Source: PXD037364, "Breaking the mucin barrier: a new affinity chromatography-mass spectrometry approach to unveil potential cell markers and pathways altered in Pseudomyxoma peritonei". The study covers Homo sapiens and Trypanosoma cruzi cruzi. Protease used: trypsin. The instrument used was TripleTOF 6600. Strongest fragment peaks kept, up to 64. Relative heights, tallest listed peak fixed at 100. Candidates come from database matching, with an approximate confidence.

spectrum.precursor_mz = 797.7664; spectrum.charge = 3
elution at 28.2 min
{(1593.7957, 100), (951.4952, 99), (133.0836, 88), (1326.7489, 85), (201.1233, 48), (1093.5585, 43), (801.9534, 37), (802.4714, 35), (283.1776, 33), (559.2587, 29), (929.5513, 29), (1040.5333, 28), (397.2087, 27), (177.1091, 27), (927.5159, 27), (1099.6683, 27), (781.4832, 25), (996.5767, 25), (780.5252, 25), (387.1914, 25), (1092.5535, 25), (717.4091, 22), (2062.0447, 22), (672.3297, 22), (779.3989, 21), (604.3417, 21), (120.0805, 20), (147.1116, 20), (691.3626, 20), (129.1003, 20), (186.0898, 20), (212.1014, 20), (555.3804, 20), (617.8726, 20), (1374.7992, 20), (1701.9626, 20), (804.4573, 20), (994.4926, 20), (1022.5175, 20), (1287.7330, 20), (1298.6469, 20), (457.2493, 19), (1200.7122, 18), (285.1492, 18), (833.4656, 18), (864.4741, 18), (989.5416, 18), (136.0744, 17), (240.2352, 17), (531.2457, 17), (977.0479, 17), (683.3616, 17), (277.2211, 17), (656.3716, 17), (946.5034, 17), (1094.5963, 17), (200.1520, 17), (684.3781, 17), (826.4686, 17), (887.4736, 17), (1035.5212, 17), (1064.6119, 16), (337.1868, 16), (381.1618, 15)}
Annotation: 717.4091 (y5), 929.5513 (y7 +IV), 1099.6683 (y9 +GI), 1200.7122 (y10 +T), 1287.7330 (y11 +S), 1374.7992 (y12 +S), 801.9534 (y14^2 +VE), 1701.9626 (y15 +V), 989.5416 (y17^2 +YL), 559.2587 (b5-18), 672.3297 (b6-18), 201.1233 (a2), 136.0744 (imm. Y)
Suggested sequence: EVGQYLVVESSTGIIVIWDKR, probability 90%
Modifications: none | Elemental formula: C109H175N27O33 | Calculated mass: 2390.2846 Da | Share of listed intensity explained: 19% | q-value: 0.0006 | From protein: Mucin-2 (MUC2, Q02817) | Protein's organism: Homo sapiens | Neutral mass: 2390.277 Da